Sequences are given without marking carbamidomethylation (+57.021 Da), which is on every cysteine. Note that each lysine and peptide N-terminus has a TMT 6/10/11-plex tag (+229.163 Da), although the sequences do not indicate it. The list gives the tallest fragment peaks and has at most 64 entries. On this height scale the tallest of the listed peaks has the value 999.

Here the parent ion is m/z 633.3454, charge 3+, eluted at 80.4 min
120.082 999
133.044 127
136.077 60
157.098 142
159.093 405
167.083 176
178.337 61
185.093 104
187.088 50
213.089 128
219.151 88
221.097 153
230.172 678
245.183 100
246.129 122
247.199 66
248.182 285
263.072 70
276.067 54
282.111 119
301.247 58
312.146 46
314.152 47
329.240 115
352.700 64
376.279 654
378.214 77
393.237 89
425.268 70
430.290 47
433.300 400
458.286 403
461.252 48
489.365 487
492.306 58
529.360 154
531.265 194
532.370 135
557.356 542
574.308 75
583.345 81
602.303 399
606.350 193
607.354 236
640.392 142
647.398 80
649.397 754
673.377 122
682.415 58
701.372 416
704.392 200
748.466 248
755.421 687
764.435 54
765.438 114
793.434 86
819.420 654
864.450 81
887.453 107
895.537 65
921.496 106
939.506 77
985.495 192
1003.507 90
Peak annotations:
  376.28 y1+ +K
  489.37 y2+ +L
  245.18 y2++
  649.40 y3+ +C
  748.47 y4+ +V
  895.54 y5+ +F
  329.24 b1+ +V
  458.29 b2+ +E
  557.36 b3+ +V
  704.39 b4+ +M(ox)
  819.42 b5+ +D
  1003.51 b7+ +PS
  640.39 b4-CH4SO+
  755.42 b5-CH4SO+
  939.51 b7-CH4SO+
  985.50 b7-H2O+
  301.25 a1+
  430.29 a2+
  529.36 a3+
  157.10 int(PS-CO)
  167.08 int(PS-H2O)
  185.09 int(PS)
  213.09 int(DP)
  263.07 int(M(ox)D)
  120.08 immonium F
  133.04 immonium C(cam)
  230.17 tag ion
Peptide matches:
#1 VEVM(ox)DPSFVCLK, 0.99
Modified residues: oxidation on M4
Formula: C79[13C]8H142N16[15N]2O24S2
Theoretical neutral mass: 1897.0095 Da
Share of listed intensity explained: 62%
From protein: Prosaposin (PSAP, P07602)
Organism: Homo sapiens
Observed mass: 1897.014 Da
Stretches of unproven order: P6-S7

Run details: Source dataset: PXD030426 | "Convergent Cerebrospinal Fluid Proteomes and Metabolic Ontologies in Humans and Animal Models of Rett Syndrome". Species in the dataset: Homo sapiens and Rattus norvegicus. Protease: trypsin. How were the spectra acquired? On Orbitrap Fusion Lumos, using HCD.